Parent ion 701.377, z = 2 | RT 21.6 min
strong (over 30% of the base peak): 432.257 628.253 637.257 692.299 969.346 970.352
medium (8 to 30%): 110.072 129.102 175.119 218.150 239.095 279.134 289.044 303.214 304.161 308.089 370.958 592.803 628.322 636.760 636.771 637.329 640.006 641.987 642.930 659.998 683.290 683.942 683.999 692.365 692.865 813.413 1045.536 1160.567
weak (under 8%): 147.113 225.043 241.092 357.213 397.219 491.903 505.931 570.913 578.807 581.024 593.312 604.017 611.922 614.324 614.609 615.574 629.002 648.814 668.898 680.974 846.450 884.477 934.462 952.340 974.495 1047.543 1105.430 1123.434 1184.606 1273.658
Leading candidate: KLDAQVQELHAK with a sodium ion in place of a proton (+21.982 Da); the site is not settled
Confidence: 90%
Species: Mus musculus
Observed mass: 1400.739 Da
Fragment matches: 129.102 (y1-18); 637.329 (y11(2+)); 1160.567 (y10); 110.072 (imm. H); 592.803 (b10(2+)); 1045.536 (y9); 628.322 (b11(2+)); 218.150 (y2); 692.865 (precursor-17(2+)); 692.365 (precursor-18(2+)); 1184.606 (b10); 846.450 (y7); 1273.658 (y11); 147.113 (y1); 934.462 (b8); 1047.543 (b9); 974.495 (y8); 357.213 (b3)

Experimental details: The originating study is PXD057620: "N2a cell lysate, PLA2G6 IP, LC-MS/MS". The biological material was derived from Mus musculus. Conditions of this sample: strain: N2a; material: cell lysate; treatment: IgG control pull-down; medium: DMEM with 10% fetal bovine serum; extract: co-immunoprecipitation, in-gel trypsin digest. Peptides were produced with trypsin as the protease. Instrument: Q Exactive (fragmentation by HCD).